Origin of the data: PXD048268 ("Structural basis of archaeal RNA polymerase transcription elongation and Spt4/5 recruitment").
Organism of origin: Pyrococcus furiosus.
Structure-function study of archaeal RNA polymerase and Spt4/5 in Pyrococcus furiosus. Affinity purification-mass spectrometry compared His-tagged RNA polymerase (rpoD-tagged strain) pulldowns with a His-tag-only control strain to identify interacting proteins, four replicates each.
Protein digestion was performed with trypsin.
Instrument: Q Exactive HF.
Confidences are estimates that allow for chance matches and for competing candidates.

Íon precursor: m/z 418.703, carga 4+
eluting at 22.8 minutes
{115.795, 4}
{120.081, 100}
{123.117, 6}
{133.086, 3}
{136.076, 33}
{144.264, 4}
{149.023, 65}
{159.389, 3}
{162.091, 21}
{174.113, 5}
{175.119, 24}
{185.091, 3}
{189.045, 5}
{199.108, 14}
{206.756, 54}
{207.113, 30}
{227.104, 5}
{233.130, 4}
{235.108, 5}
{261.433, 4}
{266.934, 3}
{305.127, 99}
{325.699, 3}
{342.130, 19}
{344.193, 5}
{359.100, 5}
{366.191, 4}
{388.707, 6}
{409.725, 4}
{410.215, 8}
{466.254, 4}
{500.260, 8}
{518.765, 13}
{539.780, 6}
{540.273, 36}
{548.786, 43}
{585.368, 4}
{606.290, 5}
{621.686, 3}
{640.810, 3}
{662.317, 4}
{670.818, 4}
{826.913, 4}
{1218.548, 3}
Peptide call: FSPEDPYGEYRRR
P(correct): 0.99
Mods: none
Share of listed intensity explained: 52%
Cleavages seen: 7 of 12
Source protein: Ribosome biogenesis protein Nop10 (nop10, Q8U1R4)
Position in protein: 35-47
Measured neutral mass: 1670.783 Da
Order taken from the database: F1-S2, Y7-E9, Y10-R12
Assignments: 120.08 is imm F, 136.08 is imm Y, 175.12 is y1, 185.09 is int(SP), 199.11 is int(PE-28), 207.11 is a2, 227.10 is int(PE), 235.11 is b2, 325.70 is y4^2, 342.13 is int(PED), 366.19 is y8^3, 409.73 is y6-18^2, 410.22 is y6-17^2, 500.26 is y7^2, 539.78 is y8-18^2, 540.27 is y8-17^2, 548.79 is y8^2, 606.29 is y9^2, 662.32 is y10-17^2, 670.82 is y10^2